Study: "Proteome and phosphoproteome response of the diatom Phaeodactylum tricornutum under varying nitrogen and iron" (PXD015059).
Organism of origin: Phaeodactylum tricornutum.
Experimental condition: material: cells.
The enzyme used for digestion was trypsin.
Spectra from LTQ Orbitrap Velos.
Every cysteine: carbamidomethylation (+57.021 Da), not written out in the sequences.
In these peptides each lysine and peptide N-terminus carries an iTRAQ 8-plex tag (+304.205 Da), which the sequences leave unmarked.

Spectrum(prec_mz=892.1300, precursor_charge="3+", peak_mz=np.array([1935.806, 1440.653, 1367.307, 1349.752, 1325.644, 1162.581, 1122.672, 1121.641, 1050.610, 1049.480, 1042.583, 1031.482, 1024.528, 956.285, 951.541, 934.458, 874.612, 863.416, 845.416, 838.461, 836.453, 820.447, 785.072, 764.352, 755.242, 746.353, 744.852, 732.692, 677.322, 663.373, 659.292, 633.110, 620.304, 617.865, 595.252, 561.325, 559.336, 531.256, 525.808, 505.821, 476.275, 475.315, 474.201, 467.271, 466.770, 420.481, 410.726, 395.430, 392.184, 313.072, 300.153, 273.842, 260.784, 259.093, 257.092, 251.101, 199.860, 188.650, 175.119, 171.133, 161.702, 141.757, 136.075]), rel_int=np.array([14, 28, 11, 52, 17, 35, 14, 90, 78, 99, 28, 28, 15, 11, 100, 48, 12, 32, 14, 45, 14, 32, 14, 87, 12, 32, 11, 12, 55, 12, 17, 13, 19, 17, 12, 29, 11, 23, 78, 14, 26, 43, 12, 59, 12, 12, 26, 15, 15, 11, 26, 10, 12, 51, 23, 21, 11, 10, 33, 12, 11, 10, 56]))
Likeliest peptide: AVFESLVAIDYIDAVSGATGTDR - high
Theoretical neutral mass: 2673.3804 Da | Precursor mass error: -4.6 ppm | Backbone bonds with an ion: 15 of 22 | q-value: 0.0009 | From protein: GST C-terminal domain-containing protein (PHATRDRAFT_45899, B7FZ32) | Position in protein: 132-154 | Precursor neutral mass: 2673.368 Da | Residues whose order the peaks leave open: A1-V2, F3-S5, A18-D22
Peak identities:
y1 175.119
y6 620.304
y7 677.322
y8 764.352
y9 863.416
y10 934.458
y11 1049.480
y12 1162.581
y13 1325.644
y14 1440.653
b2 475.315
b5 838.461
b6 951.541
b7 1050.610
b8 1121.641
b10 1349.752
y5-18 531.256
y8-18 746.353
y9-18 845.416
y11-18 1031.482
b5-18 820.447
int(AID) 300.153
imm. Y 136.075